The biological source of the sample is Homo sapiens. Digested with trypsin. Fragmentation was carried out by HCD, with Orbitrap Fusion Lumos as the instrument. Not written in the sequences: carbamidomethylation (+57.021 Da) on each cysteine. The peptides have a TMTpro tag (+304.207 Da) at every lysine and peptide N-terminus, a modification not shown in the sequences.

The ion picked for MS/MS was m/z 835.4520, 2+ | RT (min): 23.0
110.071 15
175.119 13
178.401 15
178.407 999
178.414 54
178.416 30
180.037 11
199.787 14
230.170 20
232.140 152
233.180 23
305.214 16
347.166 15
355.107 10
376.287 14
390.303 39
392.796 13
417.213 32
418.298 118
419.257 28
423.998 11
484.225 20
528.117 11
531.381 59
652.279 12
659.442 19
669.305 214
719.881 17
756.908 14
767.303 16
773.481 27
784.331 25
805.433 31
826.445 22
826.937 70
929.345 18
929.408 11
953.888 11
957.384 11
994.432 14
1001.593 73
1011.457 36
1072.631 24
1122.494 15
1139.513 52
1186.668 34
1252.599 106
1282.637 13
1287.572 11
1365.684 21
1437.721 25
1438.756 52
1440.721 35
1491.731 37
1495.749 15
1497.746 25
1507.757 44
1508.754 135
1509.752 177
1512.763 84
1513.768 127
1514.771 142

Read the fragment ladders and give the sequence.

The precursor has m/z 835.4520 and charge 2+, which gives a neutral mass of 1668.889 Da.

Reading the y ions from the C-terminus, with water plus a proton (19.018) as the start:
y1 175.119: +156.101 = R
y2 232.140: +57.021 = G
y3 347.166: +115.026 = D
y4 484.225: +137.059 = H
y6 669.305: +185.080 = a gap that fits A + N, or G + Q (order open)
y7 784.331: +115.026 = D
y9 1011.457: +227.126 = a gap that fits A + R, or L/I + N, or Q + V (order open)
y10 1139.513: +128.056 = Q
y11 1252.599: +113.086 = L/I
Going from the last y ion to the whole peptide (MH+): 417.30 = L/I with the terminal +304.21

b-ion ladder, read starting at the N-terminus, from a single proton (1.007):
b1 418.298: +417.291 = L/I with the terminal +304.21
b2 531.381: +113.083 = L/I
b3 659.442: +128.061 = Q
b4 773.481: +114.039 = N
b6 1001.593: +228.112 = a gap that fits D + L/I, or E + V, or M + P (order open)
b7 1072.631: +71.038 = A
b8 1186.668: +114.037 = N
b10 1438.756: +252.088 = a gap that fits D + H (order open)
Remaining mass between the last b ion and MH+ - H2O: 213.13 = a gap that fits G + R, or N + V (order open)

The complement of y 784.331 lies 113.09 from b 773.481: L/I

With a calculated mass of 1668.887 Da, LIQNLDANHDGR is the matched peptide. These steps cannot tell L from I.

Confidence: 99%
Fragment assignments: Imm-H 110.071 | y1 175.119 | y2 232.140 | tag ion 305.214 | y3 347.166 | a1 390.303 | b1 418.298 | y4 484.225 | b2 531.381 | y6-NH3 652.279 | b3 659.442 | y6 669.305 | b10++ 719.881 | y7-NH3 767.303 | b4 773.481 | y7 784.331 | precursor-H2O++ 826.445 | precursor-NH3++ 826.937 | y9-NH3 994.432 | b6 1001.593 | y9 1011.457 | b7 1072.631 | y10-NH3 1122.494 | y10 1139.513 | b8 1186.668 | y11 1252.599 | b10 1438.756